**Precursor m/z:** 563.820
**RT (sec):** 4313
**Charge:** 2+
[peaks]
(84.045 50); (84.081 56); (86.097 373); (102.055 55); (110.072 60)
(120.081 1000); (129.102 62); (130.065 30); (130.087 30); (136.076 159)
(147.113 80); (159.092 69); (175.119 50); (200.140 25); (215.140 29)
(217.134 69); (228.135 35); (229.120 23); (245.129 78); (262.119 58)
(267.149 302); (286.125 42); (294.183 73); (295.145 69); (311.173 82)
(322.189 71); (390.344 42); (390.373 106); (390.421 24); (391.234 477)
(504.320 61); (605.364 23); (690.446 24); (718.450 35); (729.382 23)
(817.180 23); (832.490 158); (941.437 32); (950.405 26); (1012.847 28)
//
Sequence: FFNLTLPFK
Match confidence: 99%
Theoretical neutral mass: 1125.6223 Da; Explained intensity: 75%; Backbone bonds with an ion: 7 of 8; Measured neutral mass: 1125.625 Da
Peaks accounted for: immonium K-NH3 = 84.081 | immonium L/I = 86.097 | immonium F = 120.081 | y1-H2O = 129.102 | y1-NH3 = 130.087 | y1 = 147.113 | internal-NL-CO = 200.140 | internal-LT = 215.140 | internal-PF-CO = 217.134 | internal-NL = 228.135 | internal-PF = 245.129 | internal-FN = 262.119 | a2 = 267.149 | y2 = 294.183 | b2 = 295.145 | y3 = 391.234 | y4 = 504.320 | y5 = 605.364 | y6 = 718.450 | y7 = 832.490

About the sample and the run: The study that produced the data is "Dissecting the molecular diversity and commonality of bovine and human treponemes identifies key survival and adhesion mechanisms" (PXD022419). Sample conditions: organism: Treponema phagedenis; material: cell pellet. Digested with trypsin. Instrument: Q Exactive.